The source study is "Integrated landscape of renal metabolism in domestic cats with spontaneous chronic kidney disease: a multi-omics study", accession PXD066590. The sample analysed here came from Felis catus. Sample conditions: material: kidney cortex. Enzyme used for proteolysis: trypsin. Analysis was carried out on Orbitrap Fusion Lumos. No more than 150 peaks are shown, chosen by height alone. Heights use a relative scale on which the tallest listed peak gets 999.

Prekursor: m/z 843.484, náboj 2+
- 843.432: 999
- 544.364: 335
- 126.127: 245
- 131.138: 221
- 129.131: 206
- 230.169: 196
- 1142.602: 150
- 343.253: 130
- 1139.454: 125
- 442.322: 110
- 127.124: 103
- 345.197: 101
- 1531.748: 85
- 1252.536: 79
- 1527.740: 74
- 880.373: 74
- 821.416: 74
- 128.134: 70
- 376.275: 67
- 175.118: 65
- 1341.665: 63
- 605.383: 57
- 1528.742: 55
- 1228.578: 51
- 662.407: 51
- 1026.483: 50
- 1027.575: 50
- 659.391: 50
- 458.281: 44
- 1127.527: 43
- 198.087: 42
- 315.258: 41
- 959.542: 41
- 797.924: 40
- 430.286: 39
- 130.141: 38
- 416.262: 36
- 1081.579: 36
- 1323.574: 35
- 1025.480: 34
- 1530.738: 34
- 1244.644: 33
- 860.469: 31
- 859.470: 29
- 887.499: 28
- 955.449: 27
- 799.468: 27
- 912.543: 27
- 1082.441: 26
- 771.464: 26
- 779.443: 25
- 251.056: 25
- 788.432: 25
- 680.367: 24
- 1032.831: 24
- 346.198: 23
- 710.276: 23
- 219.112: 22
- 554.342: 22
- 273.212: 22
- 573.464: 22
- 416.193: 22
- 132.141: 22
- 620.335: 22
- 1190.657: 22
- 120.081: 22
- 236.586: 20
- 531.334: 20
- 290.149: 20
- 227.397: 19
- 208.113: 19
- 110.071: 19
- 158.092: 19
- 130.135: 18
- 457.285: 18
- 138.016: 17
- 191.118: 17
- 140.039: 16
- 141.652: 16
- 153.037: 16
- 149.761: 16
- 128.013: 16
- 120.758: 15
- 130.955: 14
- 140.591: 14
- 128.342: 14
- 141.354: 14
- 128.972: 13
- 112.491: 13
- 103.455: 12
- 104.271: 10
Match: (+229.16)-IVYGHLDDPAK(+229.16) (very strong)
Modifications: a TMT 6/10/11-plex tag on the N-terminus and a TMT 6/10/11-plex tag on K11; Formula: C72[13C]8H126N16[15N]2O21; Share of listed intensity explained: 44%; Bonds covered: 10 of 10; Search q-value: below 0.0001; Taxon: Felis catus; Observed mass: 1684.953 Da; Order not fixed by the main ion series: none
What each peak is: {"376.275": "y1", "544.364": "y3", "659.391": "y4", "887.499": "y6", "1081.579": "y8", "1244.644": "y9", "343.253": "b1", "442.322": "b2", "605.383": "b3", "662.407": "b4", "799.468": "b5", "912.543": "b6", "1027.575": "b7", "1142.602": "b8", "620.335": "b9^2+", "430.286": "y2-17", "315.258": "a1", "771.464": "a5", "110.071": "immonium H", "230.169": "whole tag", "126.127": "reporter", "127.124": "reporter", "128.134": "reporter", "129.131": "reporter", "130.135": "reporter", "130.141": "reporter", "131.138": "reporter", "132.141": "reporter isotope"}